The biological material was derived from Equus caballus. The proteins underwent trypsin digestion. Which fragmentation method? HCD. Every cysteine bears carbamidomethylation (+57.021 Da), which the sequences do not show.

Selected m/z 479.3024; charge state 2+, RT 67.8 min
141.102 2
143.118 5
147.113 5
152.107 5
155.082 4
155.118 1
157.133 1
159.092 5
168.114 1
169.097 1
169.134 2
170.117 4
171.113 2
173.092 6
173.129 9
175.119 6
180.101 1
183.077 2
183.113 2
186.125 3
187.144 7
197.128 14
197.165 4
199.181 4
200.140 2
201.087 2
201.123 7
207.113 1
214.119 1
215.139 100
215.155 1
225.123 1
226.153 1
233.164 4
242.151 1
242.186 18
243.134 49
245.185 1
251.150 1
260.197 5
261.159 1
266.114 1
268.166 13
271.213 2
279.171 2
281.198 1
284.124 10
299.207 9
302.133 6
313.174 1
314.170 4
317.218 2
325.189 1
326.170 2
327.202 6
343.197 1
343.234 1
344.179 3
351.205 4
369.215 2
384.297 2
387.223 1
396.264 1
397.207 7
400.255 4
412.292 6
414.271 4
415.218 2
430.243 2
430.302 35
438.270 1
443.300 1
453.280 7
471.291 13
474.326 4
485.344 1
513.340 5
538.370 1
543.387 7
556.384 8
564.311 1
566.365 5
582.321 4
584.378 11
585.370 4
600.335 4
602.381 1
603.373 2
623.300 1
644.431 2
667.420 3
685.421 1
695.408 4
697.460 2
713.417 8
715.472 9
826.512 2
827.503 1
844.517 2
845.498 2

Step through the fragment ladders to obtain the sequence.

A neutral mass of 956.590 Da follows from the precursor at m/z 479.3024 with charge 2+.

Reading from the C-terminal end, the y series starts at water plus a proton (19.018):
y2 245.185: +226.167 = perhaps L/I + L/I
y4 430.302: +185.117 = a gap that could be G + K
y5 543.387: +113.085 = L/I
y6 644.431: +101.044 = T
y7 715.472: +71.041 = A
y8 844.517: +129.045 = E
Step from the final y ion to the whole peptide (MH+): 113.08 = L/I

b series, read from the N-terminus, starting from a proton (1.007):
b2 243.134: +242.127 = a gap that could be E + L/I, or K + N
b3 314.170: +71.036 = A
b4 415.218: +101.048 = T
b? 713.417: +298.199 = an open gap
b? 826.512: +113.095 = L/I
MH+ minus water minus the last b ion: 113.07 = L/I

That gives LEATL(185.117 Da)LL; these steps do not settle the rest. L is written for L/I.

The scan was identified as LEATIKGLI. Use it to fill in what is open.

185.117 = KG (calculated 185.116)
The whole peptide comes to 956.591 Da, against 956.590 measured.

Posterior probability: 99%
What each peak is:
mz,ion
143.118,internal GL-CO
155.082,internal AT-H2O
171.113,internal GL
173.092,internal AT
183.077,internal EA-H2O
186.125,internal KG
201.087,internal EA
215.139,a2
225.123,b2-H2O
242.186,internal IK
243.134,b2
245.185,y2
284.124,internal EAT-H2O
299.207,internal IKG
302.133,internal EAT
314.170,b3
343.234,internal TIK
387.223,a4
397.207,b4-H2O
400.255,internal TIKG
412.292,y4-H2O
414.271,internal ATIK
415.218,b4
430.302,y4
543.387,y5
644.431,y6
685.421,a7
695.408,b7-H2O
697.460,y7-H2O
713.417,b7
715.472,y7
826.512,b8
844.517,y8